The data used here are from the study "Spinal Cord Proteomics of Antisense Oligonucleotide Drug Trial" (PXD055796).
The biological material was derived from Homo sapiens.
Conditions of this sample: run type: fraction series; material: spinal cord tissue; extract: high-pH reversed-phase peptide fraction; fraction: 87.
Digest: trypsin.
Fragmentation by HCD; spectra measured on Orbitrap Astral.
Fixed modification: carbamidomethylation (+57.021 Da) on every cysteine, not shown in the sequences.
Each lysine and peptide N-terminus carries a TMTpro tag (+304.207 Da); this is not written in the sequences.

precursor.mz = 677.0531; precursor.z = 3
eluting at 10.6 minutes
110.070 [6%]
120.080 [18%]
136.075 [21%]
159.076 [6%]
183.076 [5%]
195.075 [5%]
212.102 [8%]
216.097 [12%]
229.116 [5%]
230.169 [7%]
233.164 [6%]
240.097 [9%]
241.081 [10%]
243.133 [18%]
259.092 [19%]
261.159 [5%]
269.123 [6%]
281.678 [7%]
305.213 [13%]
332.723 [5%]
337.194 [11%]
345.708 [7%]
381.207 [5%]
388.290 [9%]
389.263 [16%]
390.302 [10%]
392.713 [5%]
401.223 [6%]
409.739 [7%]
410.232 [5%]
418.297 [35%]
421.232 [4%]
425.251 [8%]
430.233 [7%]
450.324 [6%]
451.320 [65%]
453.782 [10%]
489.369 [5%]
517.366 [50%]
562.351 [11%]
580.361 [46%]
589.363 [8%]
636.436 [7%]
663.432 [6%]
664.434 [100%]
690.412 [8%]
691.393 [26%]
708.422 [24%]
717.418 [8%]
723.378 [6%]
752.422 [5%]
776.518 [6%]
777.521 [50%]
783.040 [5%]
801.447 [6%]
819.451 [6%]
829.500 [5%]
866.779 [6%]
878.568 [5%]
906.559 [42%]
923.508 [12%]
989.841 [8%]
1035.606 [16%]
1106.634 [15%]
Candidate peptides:
- IVFLEEASQQEK, almost certain, 99%
Formula: C79[13C]14H151N17[15N]4O28; Precursor mass error: -0.7 ppm; Cleavages seen: 10 of 11; Protein match: Guanine deaminase (GDA, Q9Y2T3); Species: Homo sapiens; Measured neutral mass: 2028.137 Da; Order not fixed by the main ion series: S8-Q9
Interpreted peaks:
110.070 [6%] [none]
120.080 [18%] [immonium F]
136.075 [21%] [none]
159.076 [6%] [internal-AS]
183.076 [5%] [none]
195.075 [5%] [none]
212.102 [8%] [none]
216.097 [12%] [internal-SQ]
229.116 [5%] [none]
230.169 [7%] [none]
233.164 [6%] [internal-FL-CO]
240.097 [9%] [none]
241.081 [10%] [internal-EE-H2O]
243.133 [18%] [internal-LE]
259.092 [19%] [internal-EE]
261.159 [5%] [internal-FL]
269.123 [6%] [none]
281.678 [7%] [y2-H2O²⁺]
305.213 [13%] [intact tag]
332.723 [5%] [none]
337.194 [11%] [none]
345.708 [7%] [y3-H2O²⁺]
381.207 [5%] [none]
388.290 [9%] [none]
389.263 [16%] [none]
390.302 [10%] [a1]
392.713 [5%] [none]
401.223 [6%] [none]
409.739 [7%] [y4-H2O²⁺]
410.232 [5%] [y4-NH3²⁺]
418.297 [35%] [b1]
421.232 [4%] [none]
425.251 [8%] [none]
430.233 [7%] [none]
450.324 [6%] [none]
451.320 [65%] [y1]
453.782 [10%] [none]
489.369 [5%] [a2]
517.366 [50%] [b2]
562.351 [11%] [y2-H2O]
580.361 [46%] [y2]
589.363 [8%] [none]
636.436 [7%] [a3]
663.432 [6%] [none]
664.434 [100%] [b3]
690.412 [8%] [y3-H2O]
691.393 [26%] [y3-NH3]
708.422 [24%] [y3]
717.418 [8%] [none]
723.378 [6%] [none]
752.422 [5%] [none]
776.518 [6%] [none]
777.521 [50%] [b4]
783.040 [5%] [none]
801.447 [6%] [none]
819.451 [6%] [y4-NH3]
829.500 [5%] [none]
866.779 [6%] [none]
878.568 [5%] [a5]
906.559 [42%] [b5]
923.508 [12%] [y5]
989.841 [8%] [none]
1035.606 [16%] [b6]
1106.634 [15%] [b7]